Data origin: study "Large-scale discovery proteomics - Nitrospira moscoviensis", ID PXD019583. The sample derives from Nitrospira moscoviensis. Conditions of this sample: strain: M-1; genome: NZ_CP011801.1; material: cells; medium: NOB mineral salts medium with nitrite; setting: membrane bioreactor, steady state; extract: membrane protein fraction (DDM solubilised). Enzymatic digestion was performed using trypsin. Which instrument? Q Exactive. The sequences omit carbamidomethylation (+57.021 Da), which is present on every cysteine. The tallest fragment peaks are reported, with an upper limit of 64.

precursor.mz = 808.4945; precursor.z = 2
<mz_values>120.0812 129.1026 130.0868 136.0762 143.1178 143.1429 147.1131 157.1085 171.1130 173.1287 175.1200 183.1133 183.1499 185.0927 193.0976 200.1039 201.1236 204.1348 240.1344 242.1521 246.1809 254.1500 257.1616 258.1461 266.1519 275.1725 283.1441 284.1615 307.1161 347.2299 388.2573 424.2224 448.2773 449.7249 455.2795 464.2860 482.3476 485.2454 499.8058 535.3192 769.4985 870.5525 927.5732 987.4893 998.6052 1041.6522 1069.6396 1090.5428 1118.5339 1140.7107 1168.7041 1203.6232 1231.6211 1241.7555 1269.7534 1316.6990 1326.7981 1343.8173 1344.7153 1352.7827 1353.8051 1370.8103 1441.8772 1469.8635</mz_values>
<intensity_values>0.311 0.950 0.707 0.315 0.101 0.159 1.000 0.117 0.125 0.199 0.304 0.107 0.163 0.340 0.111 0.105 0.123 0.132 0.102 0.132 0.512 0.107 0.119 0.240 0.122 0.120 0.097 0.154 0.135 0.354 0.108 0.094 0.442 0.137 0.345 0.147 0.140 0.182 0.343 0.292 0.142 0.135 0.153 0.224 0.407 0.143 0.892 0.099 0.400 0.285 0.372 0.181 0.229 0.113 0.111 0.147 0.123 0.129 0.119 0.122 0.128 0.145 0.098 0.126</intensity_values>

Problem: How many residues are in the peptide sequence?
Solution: The peptide has 16 residues.

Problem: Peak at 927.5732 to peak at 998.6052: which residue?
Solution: The observed gap, 71.0320, agrees with the residue mass of alanine (A), 71.0371.

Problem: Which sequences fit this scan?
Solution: RVLLSSLTGAAVTTVK
Assignment confidence: near certain

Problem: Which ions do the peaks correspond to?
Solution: 147.1131 [y1], 246.1809 [y2], 347.2299 [y3], 448.2773 [y4], 482.3476 [b4], 769.4985 [b7], 870.5525 [b8], 927.5732 [b9], 464.2860 [b9++], 998.6052 [b10], 499.8058 [b10++], 1069.6396 [b11], 535.3192 [b11++], 1168.7041 [b12], 1269.7534 [b13], 1370.8103 [b14], 1469.8635 [b15], 129.1026 [y1-H2O], 130.0868 [y1-NH3], 1441.8772 [y15-H2O], 455.2795 [b9-H2O++], 1352.7827 [b14-H2O], 1140.7107 [a12], 1241.7555 [a13], 143.1178 [int. AV-CO], 171.1130 [int. AV], 173.1287 [int. LS-CO], 183.1133 [int. LS-H2O], 200.1039 [int. GAA], 201.1236 [int. LS], 242.1521 [int. AAV]

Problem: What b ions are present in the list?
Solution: b4, b7, b8, b9, b10, b11, b12, b13, b14 and b15.

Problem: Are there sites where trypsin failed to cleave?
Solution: Cleavage was missed after R1, for a total of 1.